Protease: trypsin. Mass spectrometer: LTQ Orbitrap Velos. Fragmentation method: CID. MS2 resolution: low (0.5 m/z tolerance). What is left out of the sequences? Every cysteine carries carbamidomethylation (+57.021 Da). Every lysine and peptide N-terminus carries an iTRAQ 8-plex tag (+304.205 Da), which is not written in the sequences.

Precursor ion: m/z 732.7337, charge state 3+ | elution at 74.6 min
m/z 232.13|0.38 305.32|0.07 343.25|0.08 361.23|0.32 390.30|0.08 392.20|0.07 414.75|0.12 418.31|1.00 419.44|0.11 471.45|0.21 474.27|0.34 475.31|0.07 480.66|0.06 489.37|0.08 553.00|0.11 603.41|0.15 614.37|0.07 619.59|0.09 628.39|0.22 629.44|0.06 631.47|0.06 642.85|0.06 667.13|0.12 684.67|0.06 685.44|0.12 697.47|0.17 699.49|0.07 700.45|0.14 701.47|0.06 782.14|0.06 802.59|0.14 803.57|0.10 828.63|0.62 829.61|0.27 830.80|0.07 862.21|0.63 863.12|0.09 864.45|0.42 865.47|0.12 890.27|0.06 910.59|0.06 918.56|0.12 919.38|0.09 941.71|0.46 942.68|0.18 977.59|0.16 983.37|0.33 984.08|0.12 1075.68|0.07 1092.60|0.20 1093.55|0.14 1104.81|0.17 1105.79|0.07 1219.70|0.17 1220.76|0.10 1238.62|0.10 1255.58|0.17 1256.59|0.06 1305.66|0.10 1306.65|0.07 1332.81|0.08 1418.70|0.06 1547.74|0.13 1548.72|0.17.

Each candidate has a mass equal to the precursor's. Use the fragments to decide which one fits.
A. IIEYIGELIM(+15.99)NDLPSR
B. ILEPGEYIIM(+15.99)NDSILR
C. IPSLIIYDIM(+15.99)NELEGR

Chosen: C (IPSLIIYDIM(+15.99)NELEGR). Matched b and y ions per candidate: 3 for A, 8 for B and 18 for C.

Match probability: 0.99
Peaks accounted for: 232.13 (y2); 343.25 (y3-H2O); 361.23 (y3); 390.30 (a1); 418.31 (b1); 419.44 (b1 isotope); 471.45 (b6 2+); 474.27 (y4); 475.31 (y4 isotope); 489.37 (y8 2+); 553.00 (b7 2+); 603.41 (y5); 628.39 (y10 2+); 667.13 (b9 2+); 697.47 (b4-H2O); 699.49 (y6-H2O); 700.45 (y6-NH3); 701.47 (y6-NH3 isotope); 828.63 (b5); 829.61 (b5 isotope); 862.21 (b12 2+); 864.45 (y7); 865.47 (y7 isotope); 890.27 (y15 2+); 918.56 (b13 2+); 941.71 (b6); 942.68 (b6 isotope); 977.59 (y8); 983.37 (b14 2+); 1092.60 (y9); 1093.55 (y9 isotope); 1104.81 (b7); 1105.79 (b7 isotope); 1219.70 (b8); 1220.76 (b8 isotope); 1238.62 (y10-NH3); 1255.58 (y10); 1256.59 (y10 isotope); 1332.81 (b9)